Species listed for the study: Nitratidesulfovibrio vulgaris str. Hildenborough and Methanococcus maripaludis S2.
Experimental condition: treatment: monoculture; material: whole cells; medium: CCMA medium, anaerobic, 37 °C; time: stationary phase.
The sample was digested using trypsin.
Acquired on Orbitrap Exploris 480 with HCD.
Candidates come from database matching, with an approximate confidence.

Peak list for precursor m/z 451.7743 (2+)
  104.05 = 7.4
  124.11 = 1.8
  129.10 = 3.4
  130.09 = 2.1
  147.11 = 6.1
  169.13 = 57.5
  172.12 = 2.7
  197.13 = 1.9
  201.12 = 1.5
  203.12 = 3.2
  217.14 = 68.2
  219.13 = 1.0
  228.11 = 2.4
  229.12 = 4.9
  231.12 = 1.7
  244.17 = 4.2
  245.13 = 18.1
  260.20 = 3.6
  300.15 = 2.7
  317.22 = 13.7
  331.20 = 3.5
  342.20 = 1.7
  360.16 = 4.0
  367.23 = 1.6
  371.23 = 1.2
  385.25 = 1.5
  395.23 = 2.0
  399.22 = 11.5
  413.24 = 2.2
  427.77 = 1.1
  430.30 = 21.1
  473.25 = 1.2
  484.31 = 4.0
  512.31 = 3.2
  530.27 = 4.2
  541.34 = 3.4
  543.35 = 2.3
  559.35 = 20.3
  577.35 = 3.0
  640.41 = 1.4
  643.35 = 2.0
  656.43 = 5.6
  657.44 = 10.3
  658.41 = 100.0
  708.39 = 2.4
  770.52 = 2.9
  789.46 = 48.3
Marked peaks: 104.05 is immonium M | 129.10 is y1-H2O | 130.09 is y1-NH3 | 147.11 is y1 | 201.12 is int(VE-CO) | 203.12 is int(MV-CO) | 217.14 is a2 | 229.12 is int(VE) | 231.12 is int(MV) | 245.13 is b2 | 260.20 is y2 | 300.15 is int(EIG) | 317.22 is y3 | 342.20 is int(VEI) | 360.16 is int(MVE) | 395.23 is y7^2+ | 399.22 is int(VEIG) | 413.24 is int(EIGI) | 430.30 is y4 | 473.25 is b4 | 541.34 is y5-H2O | 559.35 is y5 | 643.35 is b6 | 658.41 is y6 | 789.46 is y7
Top hit: LMVEIGIK
Reliability: 99%
Other candidates: n/a
Modified residues: none
Theoretical neutral mass: 901.5307 Da
Error: +3.7 ppm
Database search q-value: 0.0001
Observed mass: 901.534 Da
Order not shown by the fragments: none